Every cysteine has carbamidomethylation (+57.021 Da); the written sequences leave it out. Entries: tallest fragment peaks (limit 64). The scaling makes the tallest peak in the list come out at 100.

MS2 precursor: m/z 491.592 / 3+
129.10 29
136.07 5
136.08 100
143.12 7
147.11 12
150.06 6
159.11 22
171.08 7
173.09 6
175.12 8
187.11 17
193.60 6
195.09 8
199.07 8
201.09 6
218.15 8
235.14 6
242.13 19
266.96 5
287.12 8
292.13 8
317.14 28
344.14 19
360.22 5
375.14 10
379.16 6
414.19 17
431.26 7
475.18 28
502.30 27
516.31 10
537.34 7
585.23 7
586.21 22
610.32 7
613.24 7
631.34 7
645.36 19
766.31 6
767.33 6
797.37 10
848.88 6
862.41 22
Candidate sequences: {"IKVADDEAEAAAAAK": 0.90}
Monoisotopic mass: 1471.7518 Da
Intensity explained: 16%
Bonds covered: 6 of 14
Observed mass: 1471.754 Da
Stretches of unproven order: I1-A8
Explained peaks:
129.10	y(1)-H2O
147.11	y(1)
218.15	y(2)
360.22	y(4)
431.26	y(5)
502.30	y(6)
631.34	y(7)

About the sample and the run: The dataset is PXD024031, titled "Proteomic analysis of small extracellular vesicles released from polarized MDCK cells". Species sampled: Canis lupus familiaris. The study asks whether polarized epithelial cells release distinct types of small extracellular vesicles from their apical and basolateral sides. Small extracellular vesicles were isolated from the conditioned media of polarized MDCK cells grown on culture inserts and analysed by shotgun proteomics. Sample conditions: strain: MDCK; material: small extracellular vesicles (100,000 g pellet) from conditioned medium; medium: culture medium without fetal bovine serum. Peptides were generated by digestion with trypsin. Measured on Q Exactive.